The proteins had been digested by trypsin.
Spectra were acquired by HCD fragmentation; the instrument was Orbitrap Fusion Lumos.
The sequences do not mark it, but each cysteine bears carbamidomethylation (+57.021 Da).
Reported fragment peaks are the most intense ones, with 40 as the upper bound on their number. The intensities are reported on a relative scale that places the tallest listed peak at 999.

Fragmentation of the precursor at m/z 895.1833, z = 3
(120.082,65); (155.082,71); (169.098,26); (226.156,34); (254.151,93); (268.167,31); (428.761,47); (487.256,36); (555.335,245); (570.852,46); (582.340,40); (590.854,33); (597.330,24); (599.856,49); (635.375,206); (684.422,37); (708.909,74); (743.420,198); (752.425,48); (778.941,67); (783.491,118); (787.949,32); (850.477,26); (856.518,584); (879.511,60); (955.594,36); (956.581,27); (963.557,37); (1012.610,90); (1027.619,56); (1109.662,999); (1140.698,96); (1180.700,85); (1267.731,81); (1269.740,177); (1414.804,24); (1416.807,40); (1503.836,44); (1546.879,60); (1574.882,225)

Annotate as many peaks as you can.
856.518 is y8+ | 428.761 is y8++ | 955.594 is y9+ | 1012.610 is y10+ | 1109.662 is y11+ | 555.335 is y11++ | 1180.700 is y12+ | 590.854 is y12++ | 1267.731 is y13+ | 1414.804 is y14+ | 169.098 is b2+ | 268.167 is b3+ | 684.422 is b6+ | 783.491 is b7+ | 1027.619 is b9+ | 1140.698 is b10+ | 570.852 is b10++ | 1269.740 is b11+ | 635.375 is b11++ | 1416.807 is b12+ | 708.909 is b12++ | 1503.836 is b13+ | 752.425 is b13++ | 1574.882 is b14+ | 787.949 is b14++ | 582.340 is y12-NH3++ | 743.420 is b13-H2O++ | 778.941 is b14-H2O++ | 1546.879 is a14+ | 155.082 is int. PG | 254.151 is int. PGV | 487.256 is int. PFLE | 597.330 is int. PTGVEL | 120.082 is immonium F

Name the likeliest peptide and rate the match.
APVFLRVPFLEFSAPGVPTGVELLK
Probability correct: 99%
Also possible: none

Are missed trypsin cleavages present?
Uncut after R6; total 1.

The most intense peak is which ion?
Peak at m/z 1109.662, assigned y11+: the last 11 residues (PGVPTGVELLK), charge 1+.

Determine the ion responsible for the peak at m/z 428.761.
The peak at m/z 428.761 is assigned to y8++, which represents the last 8 residues (PTGVELLK), charge 2+.

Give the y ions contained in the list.
y8, y9, y10, y11, y12, y13 and y14.